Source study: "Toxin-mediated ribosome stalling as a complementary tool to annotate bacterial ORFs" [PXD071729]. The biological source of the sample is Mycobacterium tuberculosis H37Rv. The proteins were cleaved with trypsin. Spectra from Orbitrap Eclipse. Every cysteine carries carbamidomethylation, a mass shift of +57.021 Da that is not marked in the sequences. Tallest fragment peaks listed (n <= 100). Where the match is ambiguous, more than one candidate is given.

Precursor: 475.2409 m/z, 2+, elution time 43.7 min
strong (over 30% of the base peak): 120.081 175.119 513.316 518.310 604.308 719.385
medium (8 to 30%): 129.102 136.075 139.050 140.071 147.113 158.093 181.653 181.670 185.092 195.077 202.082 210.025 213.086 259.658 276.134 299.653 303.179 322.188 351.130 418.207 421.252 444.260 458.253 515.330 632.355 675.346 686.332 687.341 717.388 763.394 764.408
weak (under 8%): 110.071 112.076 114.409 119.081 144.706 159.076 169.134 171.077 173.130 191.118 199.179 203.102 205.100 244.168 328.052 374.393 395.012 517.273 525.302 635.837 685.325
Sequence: ETSNPVFR (confidence 0.99)
Mods: none
Formula: C41H64N12O14
Theoretical neutral mass: 948.4665 Da
Error: +0.8 ppm
Intensity explained: 36%
Backbone bonds with an ion: 6 of 7
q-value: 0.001
Species: Mycobacterium tuberculosis
Measured neutral mass: 948.467 Da
Marked peaks: y4 = 518.310, y6 = 719.385, y1 = 175.119, immonium F = 120.081, y2 = 322.188, y3 = 421.252, b2-H2O = 213.086, y4^2 = 259.658, y5 = 632.355, y1-NH3 = 158.093, a2 = 203.102